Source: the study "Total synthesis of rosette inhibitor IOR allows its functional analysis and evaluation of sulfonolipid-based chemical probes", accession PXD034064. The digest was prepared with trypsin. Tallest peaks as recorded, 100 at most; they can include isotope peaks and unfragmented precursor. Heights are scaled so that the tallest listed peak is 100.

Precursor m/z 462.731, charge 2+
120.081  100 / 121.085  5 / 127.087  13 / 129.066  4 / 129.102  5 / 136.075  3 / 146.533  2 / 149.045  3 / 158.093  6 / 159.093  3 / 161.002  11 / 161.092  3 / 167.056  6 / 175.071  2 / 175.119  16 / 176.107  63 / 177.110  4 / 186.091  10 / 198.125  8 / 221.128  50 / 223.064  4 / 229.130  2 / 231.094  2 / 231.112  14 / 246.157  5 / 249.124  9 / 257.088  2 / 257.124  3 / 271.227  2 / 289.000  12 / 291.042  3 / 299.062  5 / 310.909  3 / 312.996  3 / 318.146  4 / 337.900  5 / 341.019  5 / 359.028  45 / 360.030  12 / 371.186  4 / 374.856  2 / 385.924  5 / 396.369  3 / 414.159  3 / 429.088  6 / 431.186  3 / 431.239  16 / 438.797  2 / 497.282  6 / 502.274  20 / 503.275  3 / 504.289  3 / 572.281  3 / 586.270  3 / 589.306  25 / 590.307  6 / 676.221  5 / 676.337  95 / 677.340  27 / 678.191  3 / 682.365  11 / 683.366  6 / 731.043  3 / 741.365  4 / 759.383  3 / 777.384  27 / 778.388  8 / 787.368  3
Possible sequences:
1. FTSSANAAR (99%)
Share of listed intensity explained: 58%
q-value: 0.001
Precursor neutral mass: 923.447 Da
Residues the ladder does not order: N6-A7
Identified fragments:
175.119  y1
246.157  y2
431.239  y4
502.274  y5
589.306  y6
676.337  y7
777.384  y8
249.124  b2
158.093  y1-NH3
229.130  y2-NH3
572.281  y6-NH3
231.112  b2-H2O
318.146  b3-H2O
221.128  a2
175.071  int(SS)
257.124  int(ANA)
120.081  imm(F)
121.085  imm(F) M+1
503.275  y5 M+1
590.307  y6 M+1
677.340  y7 M+1
778.388  y8 M+1